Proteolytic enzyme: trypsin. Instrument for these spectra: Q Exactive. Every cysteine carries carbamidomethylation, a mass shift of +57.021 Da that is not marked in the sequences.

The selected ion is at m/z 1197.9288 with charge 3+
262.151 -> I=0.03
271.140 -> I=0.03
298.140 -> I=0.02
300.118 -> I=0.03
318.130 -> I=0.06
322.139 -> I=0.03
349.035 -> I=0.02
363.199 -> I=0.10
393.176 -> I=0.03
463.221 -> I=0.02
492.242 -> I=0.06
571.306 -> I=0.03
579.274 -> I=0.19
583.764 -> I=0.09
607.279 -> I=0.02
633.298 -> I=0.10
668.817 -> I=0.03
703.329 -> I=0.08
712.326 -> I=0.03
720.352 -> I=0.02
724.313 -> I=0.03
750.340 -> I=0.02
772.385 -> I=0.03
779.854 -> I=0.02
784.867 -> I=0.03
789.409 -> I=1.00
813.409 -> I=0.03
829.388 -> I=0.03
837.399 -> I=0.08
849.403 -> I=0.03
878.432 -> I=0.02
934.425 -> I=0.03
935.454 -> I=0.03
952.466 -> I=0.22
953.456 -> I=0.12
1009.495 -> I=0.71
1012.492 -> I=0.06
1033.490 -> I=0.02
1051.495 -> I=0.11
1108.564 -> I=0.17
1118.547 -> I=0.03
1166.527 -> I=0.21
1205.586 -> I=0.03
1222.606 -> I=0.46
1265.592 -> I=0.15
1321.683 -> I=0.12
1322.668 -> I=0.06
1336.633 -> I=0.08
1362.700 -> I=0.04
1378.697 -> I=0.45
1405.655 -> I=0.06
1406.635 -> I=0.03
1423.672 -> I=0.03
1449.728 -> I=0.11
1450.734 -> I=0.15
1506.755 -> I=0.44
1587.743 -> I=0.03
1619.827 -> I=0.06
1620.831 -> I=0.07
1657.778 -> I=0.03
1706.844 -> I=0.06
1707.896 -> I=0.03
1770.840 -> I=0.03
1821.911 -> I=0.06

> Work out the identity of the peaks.
m/z 262.151: y2
m/z 363.199: y3
m/z 492.242: y4
m/z 579.274: y5
m/z 789.409: y7
m/z 952.466: y8
m/z 1009.495: y9
m/z 1108.564: y10
m/z 1222.606: y11
m/z 1321.683: y12
m/z 1378.697: y13
m/z 1449.728: y14
m/z 1506.755: y15
m/z 1619.827: y16
m/z 1821.911: y18
m/z 318.130: b3
m/z 724.313: b6
m/z 837.399: b7
m/z 1051.495: b9
m/z 1166.527: b10
m/z 583.764: b10^2+
m/z 1265.592: b11
m/z 633.298: b11^2+
m/z 1336.633: b12
m/z 668.817: b12^2+
m/z 1423.672: b13
m/z 712.326: b13^2+
m/z 1657.778: b15
m/z 829.388: b15^2+
m/z 1770.840: b16
m/z 772.385: y7-17
m/z 935.454: y8-17
m/z 1205.586: y11-17
m/z 300.118: b3-18
m/z 934.425: b8-18
m/z 1033.490: b9-18
m/z 1405.655: b13-18
m/z 1406.635: b13-17
m/z 703.329: b13-18^2+
m/z 784.867: b14-18^2+
m/z 271.140: internal GVN
m/z 322.139: internal ASY
m/z 393.176: internal ASYA
m/z 463.221: internal YAID
m/z 1450.734: y14 isotope
m/z 1620.831: y16 isotope

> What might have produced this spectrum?
TTDYKDLDVDVASYAIDSLGAGVNVGYPISETSR
Reliability: 99%

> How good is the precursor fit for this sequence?
The m/z calculates to 1197.9161, so the error is +10.6 ppm.

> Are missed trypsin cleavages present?
The sequence shows 1: after K5.

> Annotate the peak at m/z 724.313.
The m/z 724.313 peak is b6, meaning the first 6 residues (TTDYKD), charge 1+.

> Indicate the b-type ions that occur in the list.
b3, b6, b7, b9, b10, b11, b12, b13, b15 and b16.